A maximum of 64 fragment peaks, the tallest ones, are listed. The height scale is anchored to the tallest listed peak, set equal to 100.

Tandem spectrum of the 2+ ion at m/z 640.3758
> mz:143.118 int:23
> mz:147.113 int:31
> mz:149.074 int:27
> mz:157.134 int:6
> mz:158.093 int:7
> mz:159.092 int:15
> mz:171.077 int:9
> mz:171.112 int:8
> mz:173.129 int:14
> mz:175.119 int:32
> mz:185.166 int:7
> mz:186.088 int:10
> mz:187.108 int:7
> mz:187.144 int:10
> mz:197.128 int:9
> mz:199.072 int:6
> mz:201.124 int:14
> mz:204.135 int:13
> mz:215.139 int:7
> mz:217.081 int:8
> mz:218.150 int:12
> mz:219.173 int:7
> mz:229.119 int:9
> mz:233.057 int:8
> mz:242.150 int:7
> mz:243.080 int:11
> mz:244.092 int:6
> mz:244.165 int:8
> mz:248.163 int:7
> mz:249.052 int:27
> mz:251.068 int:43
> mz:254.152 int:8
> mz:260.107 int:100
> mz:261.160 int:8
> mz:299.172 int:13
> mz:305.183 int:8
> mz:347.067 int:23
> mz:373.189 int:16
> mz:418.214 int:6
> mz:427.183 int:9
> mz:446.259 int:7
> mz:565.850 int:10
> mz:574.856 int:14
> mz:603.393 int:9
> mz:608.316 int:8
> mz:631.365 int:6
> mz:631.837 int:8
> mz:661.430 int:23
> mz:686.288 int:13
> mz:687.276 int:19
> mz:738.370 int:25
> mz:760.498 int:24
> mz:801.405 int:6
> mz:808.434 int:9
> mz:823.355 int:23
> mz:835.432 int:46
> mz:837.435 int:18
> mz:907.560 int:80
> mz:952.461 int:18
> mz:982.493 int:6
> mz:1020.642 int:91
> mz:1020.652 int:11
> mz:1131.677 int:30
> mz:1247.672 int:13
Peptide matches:
- MQIFVK[+14.0157]TLTGK: high, 85%
Mods: methylation on K6
Calculated monoisotopic mass: 1278.7370 Da
Matched intensity: 46%
Cleavages seen: 8 of 10
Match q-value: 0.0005
Residues the ladder does not order: K6-L8
Fragment assignments:
147.113 y1
187.108 y2-NH3
187.144 internal TL-CO
197.128 internal TL-H2O
204.135 y2
215.139 internal TL
242.150 internal QI
243.080 b2-NH3
244.165 internal K[+14.0157]T
260.107 b2
261.160 internal IF
305.183 y3
373.189 b3
565.850 y10-H2O++
574.856 y10++
631.365 precursor-H2O++
661.430 y6
760.498 y7
907.560 y8
1020.642 y9
1131.677 y10-NH3

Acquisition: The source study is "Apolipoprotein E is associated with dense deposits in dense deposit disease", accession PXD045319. Source species: Homo sapiens. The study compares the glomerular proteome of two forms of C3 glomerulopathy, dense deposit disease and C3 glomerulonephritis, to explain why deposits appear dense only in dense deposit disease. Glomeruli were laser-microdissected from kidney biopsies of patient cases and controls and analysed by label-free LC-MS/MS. The sample: material: laser-microdissected glomeruli (FFPE kidney biopsy); clinical group: C3 glomerulonephritis. The proteins had been digested by trypsin.